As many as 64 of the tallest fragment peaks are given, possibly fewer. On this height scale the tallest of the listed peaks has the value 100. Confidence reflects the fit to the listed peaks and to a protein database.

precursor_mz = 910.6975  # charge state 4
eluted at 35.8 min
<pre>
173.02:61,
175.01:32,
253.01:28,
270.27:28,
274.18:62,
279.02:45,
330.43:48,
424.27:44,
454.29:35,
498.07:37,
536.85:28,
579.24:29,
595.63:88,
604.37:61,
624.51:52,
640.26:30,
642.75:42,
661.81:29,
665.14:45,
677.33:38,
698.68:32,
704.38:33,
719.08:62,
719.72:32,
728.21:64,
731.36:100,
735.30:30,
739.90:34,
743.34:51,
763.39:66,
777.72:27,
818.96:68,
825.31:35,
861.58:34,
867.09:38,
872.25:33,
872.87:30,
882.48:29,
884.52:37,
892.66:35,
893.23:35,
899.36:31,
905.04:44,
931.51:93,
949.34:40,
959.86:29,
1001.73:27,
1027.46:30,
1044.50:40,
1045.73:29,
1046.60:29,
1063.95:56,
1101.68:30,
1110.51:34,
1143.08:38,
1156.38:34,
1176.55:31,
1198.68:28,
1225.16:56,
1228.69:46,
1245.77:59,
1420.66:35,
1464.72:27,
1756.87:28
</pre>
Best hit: SLEDTKNRYCGQLQM(ox)IQEQISNLEAQITDVR, high, 90%
PTMs: oxidation on M15; Molecular formula: C151H251N45O55S2; Calculated mass: 3638.7669 Da; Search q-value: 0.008; Source protein: Keratin, type I cytoskeletal 9 (KRT9, P35527); Location: 397-427; Order taken from the database: S1-Q12, L13-Q14, Q17-I20, S21-N22, E24-A25, Q26-D29
Peak annotations: 173.02 [a2] | 175.01 [y1] | 274.18 [y2] | 595.63 [b15+++] | 698.68 [b12++] | 731.36 [y6] | 818.96 [b14++] | 872.25 [y15++] | 892.66 [b15++] | 931.51 [y8] | 949.34 [b16++] | 1027.46 [y9-NH3] | 1044.50 [y9] | 1245.77 [y11]

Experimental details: The sample is from Chlamydomonas reinhardtii. Recorded for this sample: material: cells; genotype: expressing Venus-3xFLAG-tagged chloroplast protein; treatment: anti-FLAG affinity purification; medium: TP medium, air bubbling, 150 umol photons m-2 s-1 light; extract: FLAG pull-down eluate, in-gel tryptic digest. Peptides were generated by digestion with trypsin. Run on Orbitrap Fusion Lumos. Fragment masses are of low resolution, good to about 0.5 m/z.